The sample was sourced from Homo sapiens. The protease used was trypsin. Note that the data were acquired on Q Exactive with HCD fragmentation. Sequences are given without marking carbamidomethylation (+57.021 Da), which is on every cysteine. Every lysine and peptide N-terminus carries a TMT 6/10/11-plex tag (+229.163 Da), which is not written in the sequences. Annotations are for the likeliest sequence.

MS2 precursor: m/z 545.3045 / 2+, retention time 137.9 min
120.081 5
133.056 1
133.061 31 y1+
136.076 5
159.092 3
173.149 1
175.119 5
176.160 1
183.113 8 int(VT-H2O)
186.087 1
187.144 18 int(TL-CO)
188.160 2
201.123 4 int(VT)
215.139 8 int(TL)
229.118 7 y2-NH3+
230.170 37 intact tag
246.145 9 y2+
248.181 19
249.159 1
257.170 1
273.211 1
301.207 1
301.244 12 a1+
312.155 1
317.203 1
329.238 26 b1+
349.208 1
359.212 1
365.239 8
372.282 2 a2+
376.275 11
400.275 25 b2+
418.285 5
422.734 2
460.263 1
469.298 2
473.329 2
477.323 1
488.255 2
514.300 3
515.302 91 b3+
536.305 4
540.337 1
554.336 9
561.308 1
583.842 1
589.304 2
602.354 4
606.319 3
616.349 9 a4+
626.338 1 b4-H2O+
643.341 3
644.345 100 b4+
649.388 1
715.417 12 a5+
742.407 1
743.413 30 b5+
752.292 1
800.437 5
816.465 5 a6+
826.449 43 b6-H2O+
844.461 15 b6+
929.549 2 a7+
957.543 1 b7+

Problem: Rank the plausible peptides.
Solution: {"VAN[Deamidated]EVTLN": 0.99}

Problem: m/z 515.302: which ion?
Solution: The peak at m/z 515.302 belongs to b3+, i.e. the first 3 residues (VAN), charge 1+.

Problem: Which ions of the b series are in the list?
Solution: b1, b2, b3, b4, b5, b6 and b7.

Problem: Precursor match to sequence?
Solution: By calculation the m/z is 545.3031, which means an error of +2.6 ppm.

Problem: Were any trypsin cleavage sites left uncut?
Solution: There are none.